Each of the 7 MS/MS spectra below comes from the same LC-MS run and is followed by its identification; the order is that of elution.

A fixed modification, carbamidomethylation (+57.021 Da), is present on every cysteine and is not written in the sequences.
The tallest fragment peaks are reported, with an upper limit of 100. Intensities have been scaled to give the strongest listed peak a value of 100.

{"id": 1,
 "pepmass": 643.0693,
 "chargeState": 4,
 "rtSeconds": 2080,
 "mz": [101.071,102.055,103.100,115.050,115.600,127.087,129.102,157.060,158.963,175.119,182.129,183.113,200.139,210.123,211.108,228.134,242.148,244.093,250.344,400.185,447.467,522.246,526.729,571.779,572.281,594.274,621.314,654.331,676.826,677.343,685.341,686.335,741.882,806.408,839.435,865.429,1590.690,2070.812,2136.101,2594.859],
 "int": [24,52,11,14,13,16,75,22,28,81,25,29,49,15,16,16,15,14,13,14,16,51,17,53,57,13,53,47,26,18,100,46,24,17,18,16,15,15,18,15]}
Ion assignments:
- a1, 101.071
- imm E, 102.055
- y1, 175.119
- a2, 200.139
- b2-H2O, 210.123
- b2-NH3, 211.108
- b2, 228.134
- internal IQ, 242.148
- internal NE, 244.093
- y8²⁺, 522.246
- y9²⁺, 571.779
- y9²⁺ M+1, 572.281
- y10²⁺, 621.314
- y5-NH3, 654.331
- y11-NH3²⁺, 676.826
- y11²⁺, 685.341
- y12²⁺, 741.882
- y13²⁺, 806.408
Best hit: QVEKEETNEIQVVNEEPQRDR (strong)
Precursor error: +2.5 ppm | Cleavages seen: 8 of 20 | Protein's organism: Homo sapiens | Observed mass: 2568.248 Da

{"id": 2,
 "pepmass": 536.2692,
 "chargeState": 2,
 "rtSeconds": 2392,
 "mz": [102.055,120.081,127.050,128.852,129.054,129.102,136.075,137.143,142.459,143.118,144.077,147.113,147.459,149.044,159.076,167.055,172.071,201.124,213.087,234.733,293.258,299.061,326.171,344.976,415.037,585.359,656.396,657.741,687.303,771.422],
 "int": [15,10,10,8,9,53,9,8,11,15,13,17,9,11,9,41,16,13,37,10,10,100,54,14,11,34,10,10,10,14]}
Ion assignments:
- imm E, 102.055
- y1-H2O, 129.102
- a2, 144.077
- y1, 147.113
- b2, 172.071
- y5, 585.359
- y6, 656.396
- y7, 771.422
Best hit: NGEDAPDLLK (very strong)
Precursor error: -0.5 ppm | Cleavages seen: 5 of 9 | Protein's organism: Homo sapiens | Observed mass: 1070.524 Da

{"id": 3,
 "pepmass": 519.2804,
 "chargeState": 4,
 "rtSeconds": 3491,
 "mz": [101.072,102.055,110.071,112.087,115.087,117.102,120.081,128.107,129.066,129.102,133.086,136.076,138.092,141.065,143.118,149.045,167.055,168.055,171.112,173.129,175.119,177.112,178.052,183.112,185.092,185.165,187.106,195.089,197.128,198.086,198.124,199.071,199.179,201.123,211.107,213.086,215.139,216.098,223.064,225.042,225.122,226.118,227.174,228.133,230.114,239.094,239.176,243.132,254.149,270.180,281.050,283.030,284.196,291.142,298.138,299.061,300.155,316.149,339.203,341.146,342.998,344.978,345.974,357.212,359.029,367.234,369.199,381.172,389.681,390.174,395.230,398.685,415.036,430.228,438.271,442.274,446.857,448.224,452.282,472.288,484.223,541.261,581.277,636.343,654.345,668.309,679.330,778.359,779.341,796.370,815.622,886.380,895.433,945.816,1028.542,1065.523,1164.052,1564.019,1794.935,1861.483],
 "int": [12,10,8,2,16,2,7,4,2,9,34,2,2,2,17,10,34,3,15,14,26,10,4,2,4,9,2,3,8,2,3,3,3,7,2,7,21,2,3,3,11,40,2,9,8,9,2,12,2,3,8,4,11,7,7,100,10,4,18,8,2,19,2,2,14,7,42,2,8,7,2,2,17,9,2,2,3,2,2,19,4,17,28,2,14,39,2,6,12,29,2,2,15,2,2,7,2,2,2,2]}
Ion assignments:
- imm Q, 101.072
- imm E, 102.055
- imm H, 110.071
- imm R-NH3, 112.087
- a2, 173.129
- y1, 175.119
- b2-H2O, 183.112
- b2, 201.123
- internal GLV, 270.180
- internal LGL, 284.196
- y5²⁺, 291.142
- b3-H2O, 298.138
- internal ELG, 300.155
- b3, 316.149
- internal PQL, 339.203
- internal DPQ, 341.146
- y3, 369.199
- y7-H2O²⁺, 389.681
- y7-NH3²⁺, 390.174
- y7²⁺, 398.685
- y8²⁺, 448.224
- internal PQLL, 452.282
- y4, 484.223
- b5, 541.261
- y5, 581.277
- b6-H2O, 636.343
- b6, 654.345
- y6, 668.309
- y7-H2O, 778.359
- y7-NH3, 779.341
- y7, 796.370
- y8, 895.433
- y10, 1065.523
Best hit: VTDPQLLELGLVQSPDGHR (very strong)
Precursor error: +3.4 ppm | Cleavages seen: 12 of 18 | Protein's organism: Homo sapiens | Observed mass: 2073.092 Da

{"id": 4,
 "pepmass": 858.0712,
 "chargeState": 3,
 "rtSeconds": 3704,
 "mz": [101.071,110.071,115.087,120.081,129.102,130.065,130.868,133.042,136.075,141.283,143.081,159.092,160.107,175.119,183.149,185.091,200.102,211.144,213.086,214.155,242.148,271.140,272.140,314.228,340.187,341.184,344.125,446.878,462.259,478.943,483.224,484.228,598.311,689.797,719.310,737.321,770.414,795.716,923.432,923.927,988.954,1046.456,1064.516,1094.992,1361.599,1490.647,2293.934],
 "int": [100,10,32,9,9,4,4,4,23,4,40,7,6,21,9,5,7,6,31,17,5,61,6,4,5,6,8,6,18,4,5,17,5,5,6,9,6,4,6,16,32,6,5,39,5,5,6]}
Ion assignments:
- imm Q, 101.071
- a2, 115.087
- imm C(cam), 133.042
- b2, 143.081
- y1, 175.119
- internal LP-CO, 183.149
- internal PD-CO, 185.091
- internal AQ, 200.102
- internal LP, 211.144
- internal PD, 213.086
- internal QL-CO, 214.155
- internal QL, 242.148
- b3, 271.140
- internal PLE, 340.187
- internal PDM, 344.125
- y3, 462.259
- y5-H2O, 719.310
- y5, 737.321
- y15²⁺, 923.432
- y16²⁺, 988.954
- y17²⁺, 1046.456
- y18²⁺, 1094.992
Best hit: AAQLPDMPLEELGQQVDCDRMR (strong)
Precursor error: +1.5 ppm | Cleavages seen: 9 of 21 | Protein's organism: Homo sapiens | Observed mass: 2571.192 Da

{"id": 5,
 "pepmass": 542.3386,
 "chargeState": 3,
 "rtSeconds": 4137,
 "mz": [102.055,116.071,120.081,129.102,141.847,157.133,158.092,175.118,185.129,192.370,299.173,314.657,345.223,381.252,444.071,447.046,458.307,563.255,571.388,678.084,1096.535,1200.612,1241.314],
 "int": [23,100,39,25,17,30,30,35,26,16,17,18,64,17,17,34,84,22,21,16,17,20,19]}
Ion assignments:
- imm E, 102.055
- a2, 157.133
- y1-NH3, 158.092
- y1, 175.118
- b2, 185.129
- y3, 345.223
- y4, 458.307
- y5, 571.388
Best hit: LAVKLDITAEILAVR (strong)
Precursor error: +1.0 ppm | Cleavages seen: 5 of 14 | Protein's organism: Homo sapiens | Observed mass: 1623.994 Da

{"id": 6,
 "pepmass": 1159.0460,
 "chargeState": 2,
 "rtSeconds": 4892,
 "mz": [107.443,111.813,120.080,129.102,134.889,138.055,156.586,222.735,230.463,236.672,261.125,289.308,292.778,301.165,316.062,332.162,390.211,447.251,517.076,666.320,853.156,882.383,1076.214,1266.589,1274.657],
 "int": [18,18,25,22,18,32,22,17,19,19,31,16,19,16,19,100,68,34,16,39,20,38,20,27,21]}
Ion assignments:
- imm F, 120.080
- y1-H2O, 129.102
- internal LM[Oxidation], 261.125
- b3, 332.162
- y3, 390.211
- y5, 666.320
- y7, 882.383
- y11, 1266.589
Best hit: ALM[Oxidation]LCEGLFVADVTDFEGWK (strong)
Precursor error: -1.4 ppm | Cleavages seen: 5 of 19 | Protein's organism: Homo sapiens | Observed mass: 2316.077 Da

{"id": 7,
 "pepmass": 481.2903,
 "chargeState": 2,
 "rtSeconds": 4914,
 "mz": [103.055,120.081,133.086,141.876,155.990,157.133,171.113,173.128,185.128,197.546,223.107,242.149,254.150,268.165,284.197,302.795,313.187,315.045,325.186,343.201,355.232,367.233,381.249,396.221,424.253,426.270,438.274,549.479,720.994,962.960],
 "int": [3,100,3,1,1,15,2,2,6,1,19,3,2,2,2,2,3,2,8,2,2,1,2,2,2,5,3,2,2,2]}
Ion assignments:
- imm F, 120.081
- a2, 157.133
- internal LG, 171.113
- b2, 185.128
- y2, 223.107
- internal LGA, 242.149
- internal LLG, 284.197
- b4, 355.232
- b5, 426.270
Best hit: ALLGALTVFG (strong)
Precursor error: +1.7 ppm | Cleavages seen: 4 of 9 | Protein's organism: Homo sapiens | Observed mass: 960.566 Da

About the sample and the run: Sample origin: Homo sapiens. Enzyme used for proteolysis: trypsin. Fragmentation: HCD; instrument: Q Exactive.